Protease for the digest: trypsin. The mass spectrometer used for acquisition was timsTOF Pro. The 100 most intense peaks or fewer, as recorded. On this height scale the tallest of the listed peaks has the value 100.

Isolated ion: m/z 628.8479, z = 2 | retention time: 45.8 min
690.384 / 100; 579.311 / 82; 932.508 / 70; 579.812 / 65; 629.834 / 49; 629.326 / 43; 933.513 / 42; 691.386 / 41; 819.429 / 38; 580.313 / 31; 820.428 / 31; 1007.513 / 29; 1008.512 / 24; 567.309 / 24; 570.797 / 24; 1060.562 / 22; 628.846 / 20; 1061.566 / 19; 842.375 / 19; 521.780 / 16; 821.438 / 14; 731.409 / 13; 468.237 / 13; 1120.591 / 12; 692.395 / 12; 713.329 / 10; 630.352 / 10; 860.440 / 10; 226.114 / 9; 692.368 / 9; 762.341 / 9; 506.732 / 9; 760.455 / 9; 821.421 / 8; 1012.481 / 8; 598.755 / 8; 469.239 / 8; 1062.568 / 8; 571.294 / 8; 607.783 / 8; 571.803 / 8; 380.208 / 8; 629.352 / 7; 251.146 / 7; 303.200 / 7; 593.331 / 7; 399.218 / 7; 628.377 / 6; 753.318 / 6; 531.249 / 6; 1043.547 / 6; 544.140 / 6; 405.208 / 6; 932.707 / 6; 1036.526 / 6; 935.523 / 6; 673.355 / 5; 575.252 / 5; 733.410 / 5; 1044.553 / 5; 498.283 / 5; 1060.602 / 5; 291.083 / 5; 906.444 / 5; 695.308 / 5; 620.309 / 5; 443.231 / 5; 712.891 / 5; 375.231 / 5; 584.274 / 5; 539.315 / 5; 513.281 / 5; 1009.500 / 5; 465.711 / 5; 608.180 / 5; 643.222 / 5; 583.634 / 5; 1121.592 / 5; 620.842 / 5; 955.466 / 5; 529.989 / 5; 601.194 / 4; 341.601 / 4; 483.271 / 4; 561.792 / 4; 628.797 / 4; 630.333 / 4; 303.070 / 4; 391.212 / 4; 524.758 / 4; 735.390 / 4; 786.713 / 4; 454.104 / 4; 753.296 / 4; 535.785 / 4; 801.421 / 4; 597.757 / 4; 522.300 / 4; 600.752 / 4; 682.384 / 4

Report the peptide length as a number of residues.
Its length is 11 residues.

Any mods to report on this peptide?
No.

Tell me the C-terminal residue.
R, arginine.

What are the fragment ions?
375.23 is y3 +LSR, 522.30 is y4 +F, 593.33 is y5 +A, 690.38 is y6 +P, 819.43 is y7 +E, 932.51 is y8 +L, 1060.56 is y9 +Q, 579.31 is y10^2 +P, 567.31 is b5, 735.39 is b7 +PA, 673.36 is y6-NH3, 801.42 is y7-H2O, 1043.55 is y9-NH3, 521.78 is y9-H2O^2, 570.80 is y10-NH3^2, 539.32 is a5, 628.85 is p^2, 226.11 is int. PQ, 468.24 is int. PQLE, 469.24 is int. PQLE 13C, 571.29 is y10-NH3^2 13C, 579.81 is y10^2 13C, 580.31 is y10^2 13C2, 629.35 is p^2 13C, 691.39 is y6 13C, 692.40 is y6 13C2, 820.43 is y7 13C, 821.44 is y7 13C2, 933.51 is y8 13C, 1044.55 is y9-NH3 13C, 1061.57 is y9 13C, 1062.57 is y9 13C2

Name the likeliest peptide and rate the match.
1. VPQLEPAFLSR (0.99)
Apparently also in the isolation window: HLFEWELGVK, charge 2, m/z 629.33; its peaks: 251.15 is b2, 303.20 is y3, 713.33 is b5, 842.38 is b6, 860.44 is y7, 1007.51 is y8, 1012.48 is b8, 1120.59 is y9